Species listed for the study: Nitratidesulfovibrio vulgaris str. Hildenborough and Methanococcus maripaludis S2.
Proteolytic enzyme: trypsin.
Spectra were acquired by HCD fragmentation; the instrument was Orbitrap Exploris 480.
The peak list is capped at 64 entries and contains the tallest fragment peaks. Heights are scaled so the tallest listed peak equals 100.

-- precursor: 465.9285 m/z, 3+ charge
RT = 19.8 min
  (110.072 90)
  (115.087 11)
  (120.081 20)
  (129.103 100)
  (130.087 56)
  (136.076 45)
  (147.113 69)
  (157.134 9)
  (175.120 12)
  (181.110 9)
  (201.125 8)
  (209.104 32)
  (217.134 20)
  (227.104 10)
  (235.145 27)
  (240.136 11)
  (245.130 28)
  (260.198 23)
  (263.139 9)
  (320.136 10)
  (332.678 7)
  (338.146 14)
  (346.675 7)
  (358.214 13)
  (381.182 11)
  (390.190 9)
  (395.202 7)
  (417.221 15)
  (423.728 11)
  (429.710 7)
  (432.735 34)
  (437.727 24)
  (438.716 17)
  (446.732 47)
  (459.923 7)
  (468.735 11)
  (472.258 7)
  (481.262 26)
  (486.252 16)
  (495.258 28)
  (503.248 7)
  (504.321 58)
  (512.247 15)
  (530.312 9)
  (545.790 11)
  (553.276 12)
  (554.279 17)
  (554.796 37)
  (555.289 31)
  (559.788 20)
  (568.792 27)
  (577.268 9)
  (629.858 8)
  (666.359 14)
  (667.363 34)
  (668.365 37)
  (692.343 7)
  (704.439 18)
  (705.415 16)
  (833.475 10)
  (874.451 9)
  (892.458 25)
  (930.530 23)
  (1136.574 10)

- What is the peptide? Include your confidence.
  - HAEKPESIPFIK (confident, 99%)

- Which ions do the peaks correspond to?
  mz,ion
147.113,y1 +K
260.198,y2 +I
504.321,y4 +PF
704.439,y6 +SI
833.475,y7 +E
930.530,y8 +P
629.858,y11^2 +AEK
209.104,b2 +HA
338.146,b3 +E
692.343,b6 +KPE
346.675,b6^2
390.190,b7^2 +S
892.458,b8 +I
446.732,b8^2
495.258,b9^2 +P
1136.574,b10 +F
568.792,b10^2
129.103,y1-H2O
130.087,y1-NH3
320.136,b3-H2O
381.182,b7-H2O^2
874.451,b8-H2O
437.727,b8-H2O^2
486.252,b9-H2O^2
559.788,b10-H2O^2
181.110,a2
459.923,parent-H2O^3
201.125,int SI
217.134,int PF-CO
227.104,int PE
245.130,int PF
358.214,int IPF
110.072,H immonium
120.081,F immonium

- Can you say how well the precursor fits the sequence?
  +5.6 ppm, based on a calculated m/z of 465.9259.

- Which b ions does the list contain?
  b2, b3, b6, b7, b8, b9 and b10.

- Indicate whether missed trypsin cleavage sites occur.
  No, none.

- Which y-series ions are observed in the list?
  y1, y2, y4, y6, y7, y8 and y11.